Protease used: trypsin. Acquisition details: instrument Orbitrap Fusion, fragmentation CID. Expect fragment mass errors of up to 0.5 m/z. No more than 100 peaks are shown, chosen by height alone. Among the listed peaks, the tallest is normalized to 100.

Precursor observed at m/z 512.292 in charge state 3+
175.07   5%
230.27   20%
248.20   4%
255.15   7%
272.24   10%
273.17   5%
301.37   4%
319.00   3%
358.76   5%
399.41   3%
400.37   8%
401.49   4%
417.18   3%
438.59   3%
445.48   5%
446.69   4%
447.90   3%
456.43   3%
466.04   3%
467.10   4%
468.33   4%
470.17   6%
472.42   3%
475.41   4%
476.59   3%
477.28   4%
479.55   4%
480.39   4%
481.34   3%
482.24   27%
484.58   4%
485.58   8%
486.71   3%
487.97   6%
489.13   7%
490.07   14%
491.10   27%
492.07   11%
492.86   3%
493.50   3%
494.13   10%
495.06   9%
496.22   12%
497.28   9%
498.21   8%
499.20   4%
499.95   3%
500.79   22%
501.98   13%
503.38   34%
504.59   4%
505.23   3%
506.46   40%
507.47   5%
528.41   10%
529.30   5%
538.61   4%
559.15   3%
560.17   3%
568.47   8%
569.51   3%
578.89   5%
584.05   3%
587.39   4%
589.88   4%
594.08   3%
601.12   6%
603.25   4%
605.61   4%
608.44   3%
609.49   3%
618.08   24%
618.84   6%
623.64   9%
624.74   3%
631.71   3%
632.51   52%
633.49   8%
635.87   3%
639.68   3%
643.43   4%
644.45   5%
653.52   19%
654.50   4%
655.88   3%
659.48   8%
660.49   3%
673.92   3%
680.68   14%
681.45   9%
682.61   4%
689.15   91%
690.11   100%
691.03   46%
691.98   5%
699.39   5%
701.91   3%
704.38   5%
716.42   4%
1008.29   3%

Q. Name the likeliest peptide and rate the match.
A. (tmt)-AVQMC(cam)SK(tmt)PR
Confidence: 99%

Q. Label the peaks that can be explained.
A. y1 175.07, y2 272.24, b2 400.37, precursor-H2O^3 506.46, b3 528.41, y8^2 618.08, b7-H2O^2 623.64, b7^2 632.51, b4 659.48, b4 13C 660.49, b8^2 680.68, y4 716.42

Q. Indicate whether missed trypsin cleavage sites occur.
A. Count: 0.